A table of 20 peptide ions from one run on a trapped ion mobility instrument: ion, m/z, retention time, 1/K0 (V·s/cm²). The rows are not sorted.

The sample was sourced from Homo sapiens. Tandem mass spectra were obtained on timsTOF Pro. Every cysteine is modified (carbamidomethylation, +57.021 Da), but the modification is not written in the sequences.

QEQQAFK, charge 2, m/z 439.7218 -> 1/K0 0.826, RT 4.8 min
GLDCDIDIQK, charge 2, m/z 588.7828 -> 1/K0 0.913, RT 42.3 min
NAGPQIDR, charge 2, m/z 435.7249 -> 1/K0 0.778, RT 16.9 min
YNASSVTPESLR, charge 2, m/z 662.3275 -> 1/K0 0.954, RT 39.6 min
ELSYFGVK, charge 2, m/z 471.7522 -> 1/K0 0.837, RT 47.4 min
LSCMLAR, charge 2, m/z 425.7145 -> 1/K0 0.789, RT 30.8 min
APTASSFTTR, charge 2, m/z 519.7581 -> 1/K0 0.848, RT 26.7 min
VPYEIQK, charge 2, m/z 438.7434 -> 1/K0 0.829, RT 28.2 min
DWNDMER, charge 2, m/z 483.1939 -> 1/K0 0.821, RT 34.1 min
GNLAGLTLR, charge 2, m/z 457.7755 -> 1/K0 0.831, RT 46.5 min
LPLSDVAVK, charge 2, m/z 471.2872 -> 1/K0 0.829, RT 45.6 min
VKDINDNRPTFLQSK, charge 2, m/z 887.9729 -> 1/K0 1.105, RT 33.9 min
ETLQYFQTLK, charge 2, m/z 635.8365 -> 1/K0 0.940, RT 57.0 min
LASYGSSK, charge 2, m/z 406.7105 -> 1/K0 0.759, RT 7.8 min
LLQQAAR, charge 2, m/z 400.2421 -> 1/K0 0.767, RT 17.0 min
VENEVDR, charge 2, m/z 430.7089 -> 1/K0 0.777, RT 6.2 min
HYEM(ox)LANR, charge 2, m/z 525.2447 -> 1/K0 0.851, RT 14.4 min
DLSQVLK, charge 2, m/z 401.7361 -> 1/K0 0.771, RT 46.1 min
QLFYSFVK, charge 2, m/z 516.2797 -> 1/K0 0.859, RT 62.3 min
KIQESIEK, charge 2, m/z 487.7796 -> 1/K0 0.859, RT 13.2 min